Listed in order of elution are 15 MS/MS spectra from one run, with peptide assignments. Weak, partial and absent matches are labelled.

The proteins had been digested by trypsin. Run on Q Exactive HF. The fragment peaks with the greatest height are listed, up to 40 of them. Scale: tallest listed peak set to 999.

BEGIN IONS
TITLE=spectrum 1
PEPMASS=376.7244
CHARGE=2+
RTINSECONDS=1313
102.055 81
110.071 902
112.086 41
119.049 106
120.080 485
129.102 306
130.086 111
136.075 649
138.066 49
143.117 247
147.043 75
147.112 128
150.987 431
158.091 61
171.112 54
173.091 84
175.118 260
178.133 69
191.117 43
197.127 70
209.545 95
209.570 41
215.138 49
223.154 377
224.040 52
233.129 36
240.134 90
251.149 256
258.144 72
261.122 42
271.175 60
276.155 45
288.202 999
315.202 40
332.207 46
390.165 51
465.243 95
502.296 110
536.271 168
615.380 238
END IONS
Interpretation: HLGNAIK
Confidence: 15%
Could also be: HINGLAK [10%]
More than one sequence is compatible with the scan.
Fragment annotation under the best match: 110.071 Imm-H | 129.102 y1-18 | 130.086 y1-17 | 147.112 y1 | 223.154 a2 | 251.149 b2 | 502.296 y5 | 615.380 y6

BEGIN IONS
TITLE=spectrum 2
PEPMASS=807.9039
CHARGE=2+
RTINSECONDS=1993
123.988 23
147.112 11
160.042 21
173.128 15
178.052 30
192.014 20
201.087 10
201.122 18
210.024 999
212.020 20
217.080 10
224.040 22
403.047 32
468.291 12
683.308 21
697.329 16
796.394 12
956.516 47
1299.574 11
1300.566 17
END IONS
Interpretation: LSEEAEPDIYHAIK
Confidence: 90%
Mass error: -0.3 ppm | Bonds covered: 4 of 13 | Stretches of unproven order: L1-S2, E3-E6, P7-Y10, H11-I13
Fragment annotation: 147.112 y1 | 173.128 a2 | 201.122 b2 | 468.291 y4 | 956.516 y8

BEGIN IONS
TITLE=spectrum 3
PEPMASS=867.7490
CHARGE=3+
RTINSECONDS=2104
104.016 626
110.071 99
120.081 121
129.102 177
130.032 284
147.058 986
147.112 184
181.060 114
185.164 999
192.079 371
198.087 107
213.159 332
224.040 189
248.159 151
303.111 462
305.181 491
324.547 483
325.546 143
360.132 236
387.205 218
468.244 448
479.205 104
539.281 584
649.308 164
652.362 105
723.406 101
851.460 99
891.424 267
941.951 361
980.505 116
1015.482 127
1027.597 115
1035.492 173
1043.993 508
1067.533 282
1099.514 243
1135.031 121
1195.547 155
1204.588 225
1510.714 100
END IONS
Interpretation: VIC[+71.0371]QGFTGSQGTFHSEQAIAYGTK
Confidence: 90%
Fragment annotation: 110.071 Imm-H | 120.081 Imm-F | 129.102 y1-18 | 147.112 y1 | 185.164 a2 | 213.159 b2 | 248.159 y2 | 303.111 internal-C[+71.0371]Q | 305.181 y3 | 360.132 internal-C[+71.0371]QG | 387.205 b3 | 468.244 y4 | 539.281 y5 | 652.362 y6 | 723.406 y7 | 851.460 y8 | 891.424 y17^2+ | 941.951 y18^2+ | 980.505 y9 | 1015.482 y19^2+ | 1043.993 y20^2+ | 1067.533 y10 | 1099.514 y21-17^2+ | 1204.588 y11

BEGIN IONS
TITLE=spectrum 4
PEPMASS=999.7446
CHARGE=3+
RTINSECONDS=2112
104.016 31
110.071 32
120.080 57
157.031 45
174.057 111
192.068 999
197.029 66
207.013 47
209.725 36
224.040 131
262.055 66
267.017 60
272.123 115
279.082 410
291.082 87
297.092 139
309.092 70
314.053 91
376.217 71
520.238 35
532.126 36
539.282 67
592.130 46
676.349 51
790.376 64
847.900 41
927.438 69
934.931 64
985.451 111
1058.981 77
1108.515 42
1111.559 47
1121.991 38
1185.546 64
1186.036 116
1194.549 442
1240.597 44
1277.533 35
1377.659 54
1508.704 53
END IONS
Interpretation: no peptide assigned

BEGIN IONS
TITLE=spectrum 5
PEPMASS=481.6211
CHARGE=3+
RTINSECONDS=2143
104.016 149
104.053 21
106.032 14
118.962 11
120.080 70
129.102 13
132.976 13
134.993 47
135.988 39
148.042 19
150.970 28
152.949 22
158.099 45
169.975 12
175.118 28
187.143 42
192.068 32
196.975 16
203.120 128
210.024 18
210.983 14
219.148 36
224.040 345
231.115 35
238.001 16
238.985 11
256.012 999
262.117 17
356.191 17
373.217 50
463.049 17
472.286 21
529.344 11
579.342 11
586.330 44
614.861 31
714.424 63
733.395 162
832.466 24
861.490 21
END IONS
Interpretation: TIALVYRPGSPLR
Confidence: 90%
Mass error: +0.6 ppm | Bonds covered: 4 of 12 | Stretches of unproven order: T1-I2, L4-G9, S10-L12
Fragment annotation: 175.118 y1 | 187.143 a2 | 472.286 y4 | 579.342 y10^2+ | 614.861 y11^2+
Probable co-eluting peptide: MVFNVPTR, 2+, precursor 482.26. Ions: 231.115 b2 | 373.217 y3 | 586.330 y5 | 733.395 y6 | 832.466 y7

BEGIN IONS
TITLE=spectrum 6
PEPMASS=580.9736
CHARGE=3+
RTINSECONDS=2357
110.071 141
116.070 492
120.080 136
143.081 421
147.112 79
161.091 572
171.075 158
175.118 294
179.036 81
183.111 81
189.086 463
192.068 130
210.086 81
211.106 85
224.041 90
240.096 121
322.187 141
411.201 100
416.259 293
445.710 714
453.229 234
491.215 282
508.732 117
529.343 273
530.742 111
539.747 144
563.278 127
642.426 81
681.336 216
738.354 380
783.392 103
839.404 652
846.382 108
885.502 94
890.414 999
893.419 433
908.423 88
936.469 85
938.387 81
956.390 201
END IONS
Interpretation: LNGSTHM(+15.99)VNELIAGLR
Confidence: 90%
Mass error: +0.1 ppm | Bonds covered: 5 of 15 | Stretches of unproven order: L1-V8, N9-E10, A13-L15
Fragment annotation: 110.071 Imm-H | 175.118 y1 | 211.106 b2-17 | 416.259 y4 | 529.343 y5 | 642.426 y6 | 885.502 y8

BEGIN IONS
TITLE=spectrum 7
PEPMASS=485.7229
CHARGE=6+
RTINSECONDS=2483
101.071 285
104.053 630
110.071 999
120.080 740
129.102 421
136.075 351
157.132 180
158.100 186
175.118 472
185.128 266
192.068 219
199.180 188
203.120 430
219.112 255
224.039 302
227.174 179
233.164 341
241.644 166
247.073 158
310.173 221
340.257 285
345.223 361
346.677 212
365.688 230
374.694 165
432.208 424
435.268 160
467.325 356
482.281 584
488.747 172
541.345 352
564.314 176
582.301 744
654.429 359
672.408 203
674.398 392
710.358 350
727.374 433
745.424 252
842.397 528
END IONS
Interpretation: MVDFHGWM(+15.99)MPLHYGSQLDEHHAVR
Confidence: 35%
Could also be: MVDFHGWM(+15.99)MPLHYGSQIDEHHAVR [20%]; MVDFHGWMM(+15.99)PLHYGSQIDEHHAVR [20%]; M(+15.99)VDFHGWMMPLHYGSQIDEHHAVR [15%]
Fragment annotation under the best match: 101.071 Imm-Q | 104.053 Imm-M | 110.071 Imm-H | 120.080 Imm-F | 136.075 Imm-Y | 175.118 y1 | 203.120 a2 | 241.644 y4^2+ | 310.173 y5^2+ | 345.223 y3 | 365.688 y6-18^2+ | 374.694 y6^2+ | 432.208 y7^2+ | 482.281 y4 | 488.747 y8^2+

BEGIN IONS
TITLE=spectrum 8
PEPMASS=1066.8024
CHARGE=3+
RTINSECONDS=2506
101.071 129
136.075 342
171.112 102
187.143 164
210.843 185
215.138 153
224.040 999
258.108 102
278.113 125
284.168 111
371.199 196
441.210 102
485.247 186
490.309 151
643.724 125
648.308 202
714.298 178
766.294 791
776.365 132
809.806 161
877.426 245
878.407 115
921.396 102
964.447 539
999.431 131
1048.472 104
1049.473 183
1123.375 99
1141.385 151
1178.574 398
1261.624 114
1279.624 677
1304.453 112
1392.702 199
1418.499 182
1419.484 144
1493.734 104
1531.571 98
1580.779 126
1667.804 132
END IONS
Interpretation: none found

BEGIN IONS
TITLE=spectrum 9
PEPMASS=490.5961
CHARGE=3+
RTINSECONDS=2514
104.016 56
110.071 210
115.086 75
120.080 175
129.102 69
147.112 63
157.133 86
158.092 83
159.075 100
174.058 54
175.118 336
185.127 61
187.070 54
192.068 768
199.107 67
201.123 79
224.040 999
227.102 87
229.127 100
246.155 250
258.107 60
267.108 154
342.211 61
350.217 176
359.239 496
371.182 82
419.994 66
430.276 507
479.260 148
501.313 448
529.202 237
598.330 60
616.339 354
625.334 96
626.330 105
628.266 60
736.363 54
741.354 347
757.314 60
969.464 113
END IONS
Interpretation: LVHEFDLDAALAR
Confidence: 99%
Mass error: -0.7 ppm | Bonds covered: 10 of 12 | Stretches of unproven order: L1-H3
Fragment annotation: 110.071 Imm-H | 120.080 Imm-F | 157.133 internal-AL-28 | 158.092 y1-17 | 159.075 internal-DA-28 | 175.118 y1 | 185.127 internal-AL | 187.070 internal-DA | 229.127 y2-17 | 246.155 y2 | 258.107 internal-DAA | 267.108 internal-HE | 342.211 y3-17 | 350.217 b3 | 359.239 y3 | 371.182 b6^2+ | 430.276 y4 | 479.260 b4 | 501.313 y5 | 529.202 internal-HEFD | 598.330 y6-18 | 616.339 y6 | 626.330 b5 | 741.354 b6 | 969.464 b8

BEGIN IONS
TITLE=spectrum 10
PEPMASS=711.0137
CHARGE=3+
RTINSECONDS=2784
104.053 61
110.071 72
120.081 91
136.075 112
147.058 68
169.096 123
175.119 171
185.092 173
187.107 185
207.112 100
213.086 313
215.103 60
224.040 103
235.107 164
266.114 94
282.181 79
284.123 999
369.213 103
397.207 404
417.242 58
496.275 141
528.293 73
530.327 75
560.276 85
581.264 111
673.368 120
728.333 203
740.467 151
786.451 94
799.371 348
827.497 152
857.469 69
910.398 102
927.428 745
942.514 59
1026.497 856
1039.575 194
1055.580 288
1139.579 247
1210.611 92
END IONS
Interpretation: DVTTGDTLC[+71.0371]DPDSPIILER
Confidence: 90%
Fragment annotation: 175.119 y1 | 187.107 a2 | 215.103 b2 | 417.242 y3 | 530.327 y4 | 740.467 y6 | 827.497 y7 | 942.514 y8 | 1039.575 y9
Probable co-eluting peptide: DPALVQAFYNER, 2+, precursor 711.85. Ions: 213.086 b2 | 284.123 b3 | 397.207 b4 | 496.275 b5 | 581.264 y4 | 728.333 y5 | 799.371 y6 | 927.428 y7 | 1026.497 y8 | 1139.579 y9 | 1210.611 y10

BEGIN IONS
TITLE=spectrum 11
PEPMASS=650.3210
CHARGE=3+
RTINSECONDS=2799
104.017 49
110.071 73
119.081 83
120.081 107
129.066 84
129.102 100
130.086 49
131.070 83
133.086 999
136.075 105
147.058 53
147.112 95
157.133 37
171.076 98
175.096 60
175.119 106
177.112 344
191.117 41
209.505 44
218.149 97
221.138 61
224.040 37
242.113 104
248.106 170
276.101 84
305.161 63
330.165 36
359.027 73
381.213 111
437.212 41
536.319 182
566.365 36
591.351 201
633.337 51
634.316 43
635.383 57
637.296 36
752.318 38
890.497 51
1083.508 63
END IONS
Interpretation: TC[+71.0371]AFIDAEHALDPIYAK
Confidence: 90%
Fragment annotation: 110.071 Imm-H | 120.081 Imm-F | 129.102 y1-18 | 130.086 y1-17 | 136.075 Imm-Y | 147.112 y1 | 218.149 y2 | 248.106 a2 | 276.101 b2 | 381.213 y3 | 437.212 internal-HALD | 591.351 y5 | 890.497 y8

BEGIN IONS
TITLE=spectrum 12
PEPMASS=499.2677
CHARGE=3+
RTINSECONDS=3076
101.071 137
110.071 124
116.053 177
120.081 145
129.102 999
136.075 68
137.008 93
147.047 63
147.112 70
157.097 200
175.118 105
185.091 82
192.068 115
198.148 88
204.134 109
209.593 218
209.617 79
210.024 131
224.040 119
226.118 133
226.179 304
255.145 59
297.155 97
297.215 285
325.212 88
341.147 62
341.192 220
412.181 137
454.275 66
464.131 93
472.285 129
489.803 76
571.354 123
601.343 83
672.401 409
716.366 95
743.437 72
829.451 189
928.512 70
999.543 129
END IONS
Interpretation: GVDPQAVLDFIHGK
Confidence: 99%
Mass error: -1.2 ppm | Bonds covered: 10 of 13 | Stretches of unproven order: G1-V2, D3-Q5
Fragment annotation: 101.071 Imm-Q | 110.071 Imm-H | 120.081 Imm-F | 129.102 a2 | 147.112 y1 | 157.097 b2 | 204.134 y2 | 226.118 internal-PQ | 297.155 internal-PQA | 341.192 y3 | 412.181 internal-DPQA | 454.275 y4 | 601.343 y5 | 716.366 y6 | 829.451 y7 | 928.512 y8 | 999.543 y9

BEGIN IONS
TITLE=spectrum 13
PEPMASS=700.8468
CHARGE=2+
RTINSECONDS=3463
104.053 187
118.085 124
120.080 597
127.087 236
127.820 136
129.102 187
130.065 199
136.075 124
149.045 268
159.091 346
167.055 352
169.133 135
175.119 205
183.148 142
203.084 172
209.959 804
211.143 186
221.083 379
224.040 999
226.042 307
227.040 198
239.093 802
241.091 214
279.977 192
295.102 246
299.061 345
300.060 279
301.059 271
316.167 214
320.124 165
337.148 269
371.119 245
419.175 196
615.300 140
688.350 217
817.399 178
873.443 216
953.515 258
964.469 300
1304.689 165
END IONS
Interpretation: no reliable match

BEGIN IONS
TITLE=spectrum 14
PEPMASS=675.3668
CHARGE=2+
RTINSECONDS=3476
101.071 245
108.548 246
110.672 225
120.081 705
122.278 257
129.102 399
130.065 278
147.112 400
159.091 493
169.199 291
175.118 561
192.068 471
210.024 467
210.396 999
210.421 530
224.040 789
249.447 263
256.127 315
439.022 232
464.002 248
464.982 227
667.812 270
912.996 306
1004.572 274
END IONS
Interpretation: no confident match

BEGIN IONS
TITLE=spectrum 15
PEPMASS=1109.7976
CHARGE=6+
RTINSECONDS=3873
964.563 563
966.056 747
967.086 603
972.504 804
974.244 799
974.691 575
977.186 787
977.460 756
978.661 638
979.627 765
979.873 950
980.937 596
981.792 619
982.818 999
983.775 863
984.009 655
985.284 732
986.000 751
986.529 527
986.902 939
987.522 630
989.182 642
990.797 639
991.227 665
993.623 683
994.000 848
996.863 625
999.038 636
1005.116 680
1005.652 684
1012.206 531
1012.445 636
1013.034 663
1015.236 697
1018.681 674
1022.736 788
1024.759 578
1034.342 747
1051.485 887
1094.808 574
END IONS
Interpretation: no peptide assigned